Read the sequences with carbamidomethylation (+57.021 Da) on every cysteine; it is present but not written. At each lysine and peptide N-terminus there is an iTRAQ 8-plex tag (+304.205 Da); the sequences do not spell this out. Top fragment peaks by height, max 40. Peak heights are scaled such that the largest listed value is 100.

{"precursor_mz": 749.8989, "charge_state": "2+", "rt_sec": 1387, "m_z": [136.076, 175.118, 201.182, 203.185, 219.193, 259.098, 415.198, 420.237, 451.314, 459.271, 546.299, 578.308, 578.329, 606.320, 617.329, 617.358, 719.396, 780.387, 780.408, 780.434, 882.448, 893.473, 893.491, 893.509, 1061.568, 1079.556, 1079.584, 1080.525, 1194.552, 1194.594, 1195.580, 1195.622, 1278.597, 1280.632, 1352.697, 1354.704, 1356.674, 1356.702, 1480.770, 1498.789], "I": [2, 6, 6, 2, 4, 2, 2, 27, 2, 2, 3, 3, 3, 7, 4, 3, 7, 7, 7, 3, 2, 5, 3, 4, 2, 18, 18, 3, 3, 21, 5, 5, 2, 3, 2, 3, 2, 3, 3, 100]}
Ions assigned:
parent 1498.789
b1 420.237
y9 1079.556
b3 719.396
b2 606.320
y7 780.408
y1 175.118
y6 617.329
y8 893.491
a2 578.329
b8-NH3 1194.552
y5 546.299
imm Y 136.076
y9-H2O 1061.568
y4 459.271
Putative peptide: DWLYASGNIR, 99%
Calculated mass: 1497.7883 Da
Precursor mass error: -3.4 ppm
Intensity explained: 63%
Bonds covered: 7 of 9
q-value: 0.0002
Stretches of unproven order: G7-I9

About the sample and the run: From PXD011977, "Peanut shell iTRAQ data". Source species: Arachis hypogaea. Experimental condition: run type: fraction series; material: shell; extract: high-pH reversed-phase peptide fraction; itraq channels: mixed treatment conditions. Digested with trypsin. Instrument: TripleTOF 5600.